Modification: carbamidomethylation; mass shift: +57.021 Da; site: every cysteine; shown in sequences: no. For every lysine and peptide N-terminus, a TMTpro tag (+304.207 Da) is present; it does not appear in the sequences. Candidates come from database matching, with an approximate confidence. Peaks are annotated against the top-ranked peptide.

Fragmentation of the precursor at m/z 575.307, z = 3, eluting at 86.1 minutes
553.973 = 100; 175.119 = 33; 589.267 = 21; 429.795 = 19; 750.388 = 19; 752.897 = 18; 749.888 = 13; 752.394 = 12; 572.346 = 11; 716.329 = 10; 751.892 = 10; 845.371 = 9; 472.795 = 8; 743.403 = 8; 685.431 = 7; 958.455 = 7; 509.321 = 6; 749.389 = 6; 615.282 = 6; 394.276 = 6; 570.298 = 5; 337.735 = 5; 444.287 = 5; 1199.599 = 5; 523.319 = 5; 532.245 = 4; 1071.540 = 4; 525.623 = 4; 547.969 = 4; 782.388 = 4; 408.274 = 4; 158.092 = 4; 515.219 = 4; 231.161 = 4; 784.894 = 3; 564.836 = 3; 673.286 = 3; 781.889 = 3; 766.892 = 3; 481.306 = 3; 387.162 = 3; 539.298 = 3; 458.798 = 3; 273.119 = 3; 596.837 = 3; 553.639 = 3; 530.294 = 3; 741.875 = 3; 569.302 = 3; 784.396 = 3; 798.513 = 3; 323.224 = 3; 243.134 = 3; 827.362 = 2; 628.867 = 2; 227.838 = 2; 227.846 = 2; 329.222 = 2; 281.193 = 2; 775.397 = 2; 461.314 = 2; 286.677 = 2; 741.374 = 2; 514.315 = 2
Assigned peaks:
175.119	y(1) +R
532.245	y(4) +QND
461.314	b(1) +R
231.161	b(1)^2
408.274	b(4)^2 +QIL
472.795	b(5)^2 +E
523.319	b(6)^2 +T
596.837	b(7)^2 +M(ox)
775.397	b(10)^2 +QND
158.092	y(1)-NH3
273.119	y(2)-NH3
387.162	y(3)-NH3
515.219	y(4)-NH3
615.282	y(5)-CH4SO
716.329	y(6)-CH4SO
845.371	y(7)-CH4SO
958.455	y(8)-CH4SO
1071.540	y(9)-CH4SO
1199.599	y(10)-CH4SO
572.346	b(2)-NH3
286.677	b(2)-NH3^2
685.431	b(3)-NH3
798.513	b(4)-NH3
514.315	b(6)-H2O^2
766.892	b(10)-NH3^2
553.973	prec-CH4SO^3
569.302	prec-H2O^3
Hits:
- RQILETM(ox)QNDR (99%)
Mods: oxidation on M7; Calculated mass: 1722.9008 Da; Cleavages seen: 6 of 10; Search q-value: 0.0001; Precursor neutral mass: 1722.899 Da

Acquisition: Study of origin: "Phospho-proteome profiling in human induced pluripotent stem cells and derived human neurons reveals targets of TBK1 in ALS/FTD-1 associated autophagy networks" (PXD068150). The sample was sourced from Homo sapiens. The sample: method: TMTpro 18-plex, Orbitrap HCD MS2. Cleaved with trypsin. Ions fragmented via HCD.